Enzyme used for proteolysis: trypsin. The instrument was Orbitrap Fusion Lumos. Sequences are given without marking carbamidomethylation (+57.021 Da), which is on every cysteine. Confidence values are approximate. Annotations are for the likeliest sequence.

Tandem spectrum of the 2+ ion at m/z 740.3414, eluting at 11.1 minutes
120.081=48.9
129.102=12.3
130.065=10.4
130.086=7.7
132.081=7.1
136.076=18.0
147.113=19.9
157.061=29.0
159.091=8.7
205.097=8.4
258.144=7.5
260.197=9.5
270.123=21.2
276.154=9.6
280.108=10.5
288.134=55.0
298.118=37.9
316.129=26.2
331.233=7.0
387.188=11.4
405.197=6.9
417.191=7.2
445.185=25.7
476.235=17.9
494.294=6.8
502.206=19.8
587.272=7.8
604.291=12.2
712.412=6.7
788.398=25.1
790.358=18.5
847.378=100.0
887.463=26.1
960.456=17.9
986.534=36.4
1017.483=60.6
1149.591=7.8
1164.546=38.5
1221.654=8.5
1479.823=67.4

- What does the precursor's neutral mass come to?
  The value is 1478.668 Da, the product of (m/z − 1.00728) and 2.

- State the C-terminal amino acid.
  It is lysine (K).

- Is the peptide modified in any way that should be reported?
  No, there is none to report.

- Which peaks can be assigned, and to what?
  Imm-F at 120.08; y1-H2O+ at 129.10; y1-NH3+ at 130.09; y1+ at 147.11; Imm-W at 159.09; FG internal at 205.10; y2-H2O+ at 258.14; y2+ at 276.15; a2+ at 288.13; b2-H2O+ at 298.12; b2+ at 316.13; y3-H2O+ at 387.19; y3+ at 405.20; b3-H2O+ at 445.19; y4+ at 476.24; b4-H2O+ at 502.21; y5-NH3+ at 587.27; y5+ at 604.29; y7+ at 790.36; y8+ at 847.38; y9+ at 960.46; y10+ at 1017.48; y11+ at 1164.55

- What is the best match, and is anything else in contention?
  EWFGLGGEQAEEK
Estimated probability: 0.99

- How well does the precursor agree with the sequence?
  The error is +0.3 ppm, given a calculated m/z of 740.3412.